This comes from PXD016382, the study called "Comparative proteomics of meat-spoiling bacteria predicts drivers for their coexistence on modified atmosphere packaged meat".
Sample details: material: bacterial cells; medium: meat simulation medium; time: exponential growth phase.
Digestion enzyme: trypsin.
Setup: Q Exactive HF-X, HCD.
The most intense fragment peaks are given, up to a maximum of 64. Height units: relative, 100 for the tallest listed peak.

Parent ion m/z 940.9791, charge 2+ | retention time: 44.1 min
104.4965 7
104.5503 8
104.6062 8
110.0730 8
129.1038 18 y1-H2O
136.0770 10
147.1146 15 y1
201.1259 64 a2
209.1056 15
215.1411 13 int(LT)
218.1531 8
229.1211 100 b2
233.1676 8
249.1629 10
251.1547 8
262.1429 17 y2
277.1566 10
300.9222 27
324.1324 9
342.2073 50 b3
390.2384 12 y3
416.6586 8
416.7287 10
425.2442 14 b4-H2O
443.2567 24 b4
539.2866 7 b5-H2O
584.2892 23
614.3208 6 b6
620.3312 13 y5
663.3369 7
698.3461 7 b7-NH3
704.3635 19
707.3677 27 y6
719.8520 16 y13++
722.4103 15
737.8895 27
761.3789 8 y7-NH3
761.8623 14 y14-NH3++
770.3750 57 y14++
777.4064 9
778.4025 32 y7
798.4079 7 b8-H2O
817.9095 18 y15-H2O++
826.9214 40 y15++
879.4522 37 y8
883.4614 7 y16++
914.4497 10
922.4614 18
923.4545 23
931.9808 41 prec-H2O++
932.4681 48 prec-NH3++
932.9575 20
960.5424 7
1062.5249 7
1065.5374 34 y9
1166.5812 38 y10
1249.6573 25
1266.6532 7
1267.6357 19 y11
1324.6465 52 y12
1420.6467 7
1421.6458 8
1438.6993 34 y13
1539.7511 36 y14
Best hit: DILTNGTTWTASTEKDK
Assignment confidence: 0.99
Formula: C80H129N21O31 | Error: +14.5 ppm | Bonds covered: 15 of 16 | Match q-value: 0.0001 | From protein: dextransucrase (KIJ07_01180, A0ABS7V231) | Protein positions: 325-341 | Protein's organism: Leuconostoc gelidum | Order not shown by the fragments: T13-E14